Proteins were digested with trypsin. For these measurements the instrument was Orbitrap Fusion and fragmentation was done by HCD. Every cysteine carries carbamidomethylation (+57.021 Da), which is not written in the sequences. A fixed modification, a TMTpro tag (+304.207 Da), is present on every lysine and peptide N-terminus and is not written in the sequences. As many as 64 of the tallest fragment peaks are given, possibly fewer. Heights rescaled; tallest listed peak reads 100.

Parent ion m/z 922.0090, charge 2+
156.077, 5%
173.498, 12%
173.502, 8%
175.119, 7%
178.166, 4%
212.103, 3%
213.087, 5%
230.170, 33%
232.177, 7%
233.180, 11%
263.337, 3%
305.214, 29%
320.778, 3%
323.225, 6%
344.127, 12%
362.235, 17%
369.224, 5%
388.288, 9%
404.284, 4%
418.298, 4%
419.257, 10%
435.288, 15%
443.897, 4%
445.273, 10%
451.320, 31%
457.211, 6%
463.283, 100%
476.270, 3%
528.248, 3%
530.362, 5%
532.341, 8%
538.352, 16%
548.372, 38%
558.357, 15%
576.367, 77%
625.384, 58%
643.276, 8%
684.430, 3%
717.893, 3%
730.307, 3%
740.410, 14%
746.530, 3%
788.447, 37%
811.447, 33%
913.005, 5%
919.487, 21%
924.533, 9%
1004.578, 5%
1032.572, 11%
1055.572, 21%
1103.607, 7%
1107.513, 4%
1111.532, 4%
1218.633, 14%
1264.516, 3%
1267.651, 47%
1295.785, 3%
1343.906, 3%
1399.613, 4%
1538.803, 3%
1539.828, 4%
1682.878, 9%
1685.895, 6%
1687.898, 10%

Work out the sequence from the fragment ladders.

The precursor ion (m/z 922.0090, charge 2+) has a neutral mass of 1842.003 Da.

The y-ion series, read from the C-terminus, with a start of 19.018 (water plus a proton):
y1 451.320: +432.302 = K(+304.21)
y2 538.352: +87.032 = S
y3 625.384: +87.032 = S
y4 740.410: +115.026 = D
y5 811.447: +71.037 = A
y6 924.533: +113.086 = L/I
y7 1055.572: +131.039 = M
y9 1267.651: +212.079 = a gap that could be D + P
The whole peptide (MH+) lies 575.36 above the last y ion, matching a gap of unknown composition

Beginning at a proton (1.007), read the b ions from the N-terminus:
b1 362.235: +361.228 = G with the terminal +304.21
b2 463.283: +101.048 = T
b3 576.367: +113.084 = L/I
b5 788.447: +212.080 = a gap that could be D + P
b6 919.487: +131.040 = M
b7 1032.572: +113.085 = L/I
b8 1103.607: +71.035 = A
b9 1218.633: +115.026 = D
Delta mass, final b ion to full peptide (MH+ minus water): 606.37 = a gap of unknown composition

These steps get as far as GTL<212.080>MLADSSK, leaving the gaps open. Read L as L or I.

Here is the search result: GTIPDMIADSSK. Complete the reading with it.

212.080 Da is PD, whose residues add up to 212.080.
Peptide mass: 1842.005 Da (calculated).

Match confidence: 0.99
What each peak is:
213.087	PD internal
305.214	intact tag
344.127	PDM internal
362.235	b1
435.288	a2
445.273	b2-H2O
451.320	y1
457.211	IPDM internal
463.283	b2
528.248	PDMIA internal
538.352	y2
548.372	a3
558.357	b3-H2O
576.367	b3
625.384	y3
643.276	PDMIAD internal
740.410	y4
788.447	b5
811.447	y5
913.005	parent-H2O++
919.487	b6
924.533	y6
1004.578	a7
1032.572	b7
1055.572	y7
1103.607	b8
1218.633	b9
1267.651	y9